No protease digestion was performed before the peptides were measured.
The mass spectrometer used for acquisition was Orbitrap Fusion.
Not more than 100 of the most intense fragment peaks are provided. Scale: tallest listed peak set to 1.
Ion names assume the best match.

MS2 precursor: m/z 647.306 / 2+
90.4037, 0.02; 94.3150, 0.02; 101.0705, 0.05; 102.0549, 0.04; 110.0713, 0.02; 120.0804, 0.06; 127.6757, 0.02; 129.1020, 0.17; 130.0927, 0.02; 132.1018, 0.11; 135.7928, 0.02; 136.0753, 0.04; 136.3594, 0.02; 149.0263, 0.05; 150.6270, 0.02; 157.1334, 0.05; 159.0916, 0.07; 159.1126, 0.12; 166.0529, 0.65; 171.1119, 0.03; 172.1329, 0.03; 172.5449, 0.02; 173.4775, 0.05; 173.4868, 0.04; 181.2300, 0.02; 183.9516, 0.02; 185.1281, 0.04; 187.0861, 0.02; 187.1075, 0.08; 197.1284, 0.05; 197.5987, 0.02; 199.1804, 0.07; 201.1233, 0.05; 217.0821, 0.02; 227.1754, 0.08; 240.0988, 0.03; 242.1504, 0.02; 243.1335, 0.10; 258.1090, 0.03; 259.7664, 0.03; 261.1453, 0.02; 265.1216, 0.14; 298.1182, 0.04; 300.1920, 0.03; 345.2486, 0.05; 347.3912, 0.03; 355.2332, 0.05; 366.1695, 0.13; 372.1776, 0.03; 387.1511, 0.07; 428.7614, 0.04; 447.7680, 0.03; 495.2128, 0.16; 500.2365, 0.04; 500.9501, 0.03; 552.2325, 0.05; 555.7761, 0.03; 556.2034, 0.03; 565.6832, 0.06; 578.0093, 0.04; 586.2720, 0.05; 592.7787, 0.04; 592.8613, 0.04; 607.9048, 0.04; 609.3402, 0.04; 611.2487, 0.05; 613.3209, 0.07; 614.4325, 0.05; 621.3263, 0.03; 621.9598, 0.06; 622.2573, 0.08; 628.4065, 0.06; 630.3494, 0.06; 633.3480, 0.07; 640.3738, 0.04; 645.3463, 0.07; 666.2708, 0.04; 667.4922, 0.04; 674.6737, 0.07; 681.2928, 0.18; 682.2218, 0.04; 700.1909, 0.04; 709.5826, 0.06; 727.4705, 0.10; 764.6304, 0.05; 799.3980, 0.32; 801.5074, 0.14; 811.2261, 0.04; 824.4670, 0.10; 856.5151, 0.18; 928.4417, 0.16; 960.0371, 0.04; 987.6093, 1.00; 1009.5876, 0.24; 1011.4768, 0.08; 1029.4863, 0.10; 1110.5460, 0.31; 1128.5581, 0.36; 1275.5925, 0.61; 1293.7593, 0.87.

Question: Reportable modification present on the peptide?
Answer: Yes, oxidation on M10.

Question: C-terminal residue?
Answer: M (methionine).

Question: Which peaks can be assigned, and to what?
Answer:
* 101.0705 = imm Q
* 102.0549 = imm E
* 159.0916 = imm W
* 166.0529 = y1
* 199.1804 = a2
* 201.1233 = y2-CH4SO
* 227.1754 = b2
* 265.1216 = y2
* 355.2332 = b3
* 366.1695 = y3
* 387.1511 = int(QEE)
* 495.2128 = y4
* 500.2365 = int(LQEE)
* 613.3209 = b5
* 681.2928 = y5
* 799.3980 = b6
* 928.4417 = b7
* 1011.4768 = b8-H2O
* 1029.4863 = b8
* 1110.5460 = b9-H2O
* 1128.5581 = b9

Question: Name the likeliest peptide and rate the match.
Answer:
* LLQEEWETVM(+15.99)	99%